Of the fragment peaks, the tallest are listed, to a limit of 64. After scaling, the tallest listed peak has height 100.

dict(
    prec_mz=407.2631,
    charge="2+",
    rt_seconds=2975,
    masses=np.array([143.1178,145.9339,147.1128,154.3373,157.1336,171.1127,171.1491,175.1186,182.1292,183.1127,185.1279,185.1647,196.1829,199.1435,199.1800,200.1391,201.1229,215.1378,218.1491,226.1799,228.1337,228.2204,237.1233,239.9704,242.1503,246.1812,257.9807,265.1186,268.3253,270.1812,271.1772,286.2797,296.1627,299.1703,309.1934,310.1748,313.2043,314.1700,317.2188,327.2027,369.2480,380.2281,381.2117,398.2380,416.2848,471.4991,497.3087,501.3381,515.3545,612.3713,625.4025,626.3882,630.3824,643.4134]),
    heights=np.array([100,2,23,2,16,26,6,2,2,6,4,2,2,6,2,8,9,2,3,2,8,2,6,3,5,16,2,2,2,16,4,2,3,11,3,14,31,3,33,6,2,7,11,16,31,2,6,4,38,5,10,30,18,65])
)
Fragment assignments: 143.12: a_2, 147.11: y_1, 171.11: b_2, 171.15: int. VV-CO, 199.14: int. VV, 200.14: int. QV-CO, 228.13: int. QV, 242.15: int. LQ, 246.18: y_2, 270.18: int. VVA, 271.18: a_3, 299.17: b_3, 317.22: y_3, 327.20: int. QVV, 369.25: int. VVAV, 380.23: b_4-H2O, 381.21: b_4-NH3, 398.24: b_4, 416.28: y_4, 497.31: b_5, 515.35: y_5, 626.39: y_6-NH3, 643.41: y_6
Candidates:
  GLQVVAVK (very strong)
PTMs: none
Monoisotopic mass: 812.5120 Da
Share of listed intensity explained: 74%
Neutral mass: 812.512 Da

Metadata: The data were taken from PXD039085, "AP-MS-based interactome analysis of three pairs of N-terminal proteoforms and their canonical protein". Derived from Homo sapiens. Digested with trypsin. Spectra were acquired by HCD fragmentation; the instrument was Q Exactive HF.